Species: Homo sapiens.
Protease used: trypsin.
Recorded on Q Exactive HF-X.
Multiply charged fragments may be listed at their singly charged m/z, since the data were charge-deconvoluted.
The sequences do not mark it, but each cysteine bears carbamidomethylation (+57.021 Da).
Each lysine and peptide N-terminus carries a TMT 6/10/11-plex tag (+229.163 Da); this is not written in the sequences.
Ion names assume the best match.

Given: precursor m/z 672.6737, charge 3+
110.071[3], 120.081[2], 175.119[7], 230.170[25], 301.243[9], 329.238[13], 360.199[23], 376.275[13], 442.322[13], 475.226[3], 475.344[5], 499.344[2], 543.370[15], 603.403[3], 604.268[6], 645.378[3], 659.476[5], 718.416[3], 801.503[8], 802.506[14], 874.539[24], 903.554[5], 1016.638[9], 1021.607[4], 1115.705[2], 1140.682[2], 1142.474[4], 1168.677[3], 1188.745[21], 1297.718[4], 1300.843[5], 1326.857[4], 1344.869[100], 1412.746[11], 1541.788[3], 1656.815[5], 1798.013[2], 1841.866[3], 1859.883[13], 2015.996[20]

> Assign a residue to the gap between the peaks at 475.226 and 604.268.
Observed difference: 129.042. Matching residue: glutamate (E). Residue mass: 129.043.

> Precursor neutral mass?
2014.999 Da, from (m/z − 1.00728) × 3.

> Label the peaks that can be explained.
230.170 cleaved tag | 874.539 b4 | 360.199 y3 | 2015.996 parent | 1412.746 b8 | 175.119 y1 | 604.268 y5 | 1656.815 b10 | 1142.474 y9 | 1021.607 b5 | 1297.718 b7 | 1168.677 b6 | 475.226 y4 | 1541.788 b9 | 120.081 immonium F | 1140.682 a6

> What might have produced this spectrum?
TKADFFEDEN(deam)GQR, 99%

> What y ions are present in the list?
y1, y3, y4, y5 and y9.

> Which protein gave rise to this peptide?
Fatty acid CoA ligase Acsl3 (ACSL3, O95573), residues 546 to 558.

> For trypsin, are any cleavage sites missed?
Uncut after K2; total 1.

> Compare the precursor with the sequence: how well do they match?
From the calculated m/z, 672.6740, an error of -0.5 ppm follows.